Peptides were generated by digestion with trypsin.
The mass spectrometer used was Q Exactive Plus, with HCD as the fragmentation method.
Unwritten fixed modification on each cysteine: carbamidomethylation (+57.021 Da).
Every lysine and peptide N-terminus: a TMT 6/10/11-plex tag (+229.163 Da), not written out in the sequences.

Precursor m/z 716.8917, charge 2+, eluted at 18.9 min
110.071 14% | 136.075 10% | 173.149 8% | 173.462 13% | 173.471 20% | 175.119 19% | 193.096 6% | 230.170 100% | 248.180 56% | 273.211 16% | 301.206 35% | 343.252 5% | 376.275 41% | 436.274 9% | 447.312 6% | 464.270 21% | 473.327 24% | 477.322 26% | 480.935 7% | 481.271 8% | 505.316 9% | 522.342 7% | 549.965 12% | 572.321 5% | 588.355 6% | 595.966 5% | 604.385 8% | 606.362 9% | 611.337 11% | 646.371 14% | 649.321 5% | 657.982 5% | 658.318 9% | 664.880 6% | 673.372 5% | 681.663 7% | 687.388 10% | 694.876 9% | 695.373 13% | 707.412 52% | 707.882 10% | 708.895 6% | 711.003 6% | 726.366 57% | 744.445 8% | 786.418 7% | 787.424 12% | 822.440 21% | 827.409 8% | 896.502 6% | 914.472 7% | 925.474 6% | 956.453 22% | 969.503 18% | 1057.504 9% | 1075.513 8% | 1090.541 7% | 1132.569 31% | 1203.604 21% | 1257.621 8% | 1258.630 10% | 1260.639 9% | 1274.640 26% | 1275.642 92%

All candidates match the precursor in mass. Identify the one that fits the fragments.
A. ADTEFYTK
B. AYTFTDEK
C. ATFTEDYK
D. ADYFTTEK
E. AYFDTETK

Candidate E. Per candidate, the matched b and y ions number 6 for A, 7 for B, 4 for C, 9 for D and 14 for E.

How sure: 0.99
Matched peaks:
  136.075 immonium Y
  230.170 cleaved tag
  273.211 a1
  301.206 b1
  376.275 y1
  436.274 a2
  464.270 b2
  477.322 y2
  588.355 y3-H2O
  606.362 y3
  611.337 b3
  707.412 y4
  707.882 p-H2O++
  726.366 b4
  822.440 y5
  827.409 b5
  956.453 b6
  969.503 y6
  1057.504 b7
  1132.569 y7